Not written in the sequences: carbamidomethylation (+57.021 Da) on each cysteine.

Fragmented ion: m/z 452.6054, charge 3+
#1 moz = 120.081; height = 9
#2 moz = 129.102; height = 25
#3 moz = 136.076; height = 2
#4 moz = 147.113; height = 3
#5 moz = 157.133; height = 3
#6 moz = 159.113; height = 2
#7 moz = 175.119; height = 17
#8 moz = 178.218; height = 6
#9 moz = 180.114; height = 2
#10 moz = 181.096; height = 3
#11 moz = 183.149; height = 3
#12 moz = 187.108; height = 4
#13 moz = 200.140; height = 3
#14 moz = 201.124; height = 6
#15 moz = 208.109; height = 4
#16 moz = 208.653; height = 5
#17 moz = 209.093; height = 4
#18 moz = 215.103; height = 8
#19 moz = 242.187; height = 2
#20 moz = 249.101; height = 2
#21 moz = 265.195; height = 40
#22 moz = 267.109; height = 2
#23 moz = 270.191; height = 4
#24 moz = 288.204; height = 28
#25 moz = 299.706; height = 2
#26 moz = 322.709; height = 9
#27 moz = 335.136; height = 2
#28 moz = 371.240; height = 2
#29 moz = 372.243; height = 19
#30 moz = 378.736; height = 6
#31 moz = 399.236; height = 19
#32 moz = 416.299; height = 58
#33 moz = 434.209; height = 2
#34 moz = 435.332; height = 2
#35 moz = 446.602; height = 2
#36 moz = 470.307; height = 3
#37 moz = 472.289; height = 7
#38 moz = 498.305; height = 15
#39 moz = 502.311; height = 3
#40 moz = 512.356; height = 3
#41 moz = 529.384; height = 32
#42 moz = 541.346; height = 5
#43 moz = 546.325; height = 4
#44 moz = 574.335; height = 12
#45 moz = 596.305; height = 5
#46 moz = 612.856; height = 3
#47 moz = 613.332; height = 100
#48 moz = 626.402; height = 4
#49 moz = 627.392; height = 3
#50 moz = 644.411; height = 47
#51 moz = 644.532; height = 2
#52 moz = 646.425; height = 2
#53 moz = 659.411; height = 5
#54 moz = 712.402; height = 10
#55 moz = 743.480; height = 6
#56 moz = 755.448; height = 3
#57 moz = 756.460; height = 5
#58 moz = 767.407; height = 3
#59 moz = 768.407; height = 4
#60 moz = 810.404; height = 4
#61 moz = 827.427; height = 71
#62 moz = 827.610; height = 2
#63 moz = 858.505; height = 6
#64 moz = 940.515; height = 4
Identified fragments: {"y1+": 175.119, "y2+": 288.204, "y3+": 416.299, "y3++": 208.653, "y4+": 529.384, "y4++": 265.195, "y5+": 644.411, "y5++": 322.709, "y6+": 743.480, "y6++": 372.243, "y7+": 858.505, "b2+": 270.191, "b3+": 399.236, "b4+": 498.305, "b5+": 613.332, "b6+": 712.402, "b7+": 827.427, "b8+": 940.515, "y3-NH3++": 200.140, "y4-NH3+": 512.356, "y5-H2O+": 626.402, "b5-NH3+": 596.305, "b7-NH3+": 810.404, "a3+": 371.240, "a4+": 470.307, "p-H2O+++": 446.602, "internal VD-CO": 187.108, "internal VD": 215.103, "internal IK": 242.187}
Best candidate: RLEVDVDIKIR, 99%
Formula: C59H106N18O18
Calculated mass: 1354.7932 Da
Precursor error: +0.8 ppm
Intensity explained: 78%
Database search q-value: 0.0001
Residues whose order the peaks leave open: R1-L2

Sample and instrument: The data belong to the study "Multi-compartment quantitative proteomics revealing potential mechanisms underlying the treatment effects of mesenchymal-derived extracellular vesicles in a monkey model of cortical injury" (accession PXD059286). The origin of the sample is Macaca mulatta. Sample details: material: depleted plasma; health: cortical injury of primary motor cortex; time: 14 days after injury (before second infusion). Digestion protease: trypsin. MS instrument: Orbitrap Fusion Lumos | fragmentation: HCD.